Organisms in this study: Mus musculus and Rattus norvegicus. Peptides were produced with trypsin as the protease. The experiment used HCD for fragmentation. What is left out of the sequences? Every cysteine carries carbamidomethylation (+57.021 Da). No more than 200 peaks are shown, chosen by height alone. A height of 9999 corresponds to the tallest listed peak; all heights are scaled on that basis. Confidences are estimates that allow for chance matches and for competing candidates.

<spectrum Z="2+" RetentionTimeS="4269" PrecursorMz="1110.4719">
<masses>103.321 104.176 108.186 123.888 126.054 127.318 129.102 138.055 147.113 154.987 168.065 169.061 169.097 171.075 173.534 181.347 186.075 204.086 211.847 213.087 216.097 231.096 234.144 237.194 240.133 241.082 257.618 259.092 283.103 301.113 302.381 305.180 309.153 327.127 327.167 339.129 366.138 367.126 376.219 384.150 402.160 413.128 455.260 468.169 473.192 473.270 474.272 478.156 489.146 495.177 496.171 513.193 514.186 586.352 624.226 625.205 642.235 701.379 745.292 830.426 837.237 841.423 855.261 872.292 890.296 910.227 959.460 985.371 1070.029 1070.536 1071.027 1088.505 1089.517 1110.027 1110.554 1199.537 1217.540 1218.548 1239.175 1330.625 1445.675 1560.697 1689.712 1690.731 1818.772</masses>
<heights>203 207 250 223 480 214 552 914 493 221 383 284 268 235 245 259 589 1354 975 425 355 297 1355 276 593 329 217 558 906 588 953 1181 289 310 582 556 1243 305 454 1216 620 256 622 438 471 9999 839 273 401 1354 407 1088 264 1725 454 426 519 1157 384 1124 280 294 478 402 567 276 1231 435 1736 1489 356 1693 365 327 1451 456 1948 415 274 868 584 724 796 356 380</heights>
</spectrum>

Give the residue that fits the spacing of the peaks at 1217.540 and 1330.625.
That is a gap of 113.085, so it matches leucine or isoleucine (L/I) (residue mass 113.084).

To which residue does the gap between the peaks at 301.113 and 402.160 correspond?
The spacing of 101.047 matches threonine (T), whose residue mass is 101.048.

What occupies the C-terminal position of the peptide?
K, lysine.

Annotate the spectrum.
129.102 = y1-18; 147.113 = y1; 169.061 = b2-18; 169.097 = int. PA; 213.087 = int. TE-18; 216.097 = int. NT; 231.096 = int. TE; 234.144 = y2; 240.133 = int. PAA; 241.082 = int. EE-18; 259.092 = int. EE; 283.103 = b3-18; 301.113 = b3; 305.180 = y3; 327.167 = int. PAAS; 376.219 = y4; 384.150 = b4-18; 402.160 = b4; 455.260 = y5-18; 473.192 = int. EDDL; 473.270 = y5; 474.272 = y5 M+1; 489.146 = int. EEDD; 513.193 = b5-18; 514.186 = b5-17; 586.352 = y6; 642.235 = b6-18; 701.379 = y7; 830.426 = y8; 872.292 = b8-18; 890.296 = b8; 959.460 = y9; 985.371 = b9-18; 1088.505 = y10; 1089.517 = y10 M+1; 1199.537 = y11-18; 1217.540 = y11; 1218.548 = y11 M+1; 1330.625 = y12; 1445.675 = y13; 1560.697 = y14; 1689.712 = y15; 1690.731 = y15 M+1; 1818.772 = y16

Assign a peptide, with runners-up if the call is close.
EGNTEEDDLEEEEDLPAASK, high

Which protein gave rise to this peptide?
Metabotropic glutamate receptor 1 (Grm1, P97772, Mus musculus), residues 1122 to 1141.

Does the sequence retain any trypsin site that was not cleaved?
No missed sites.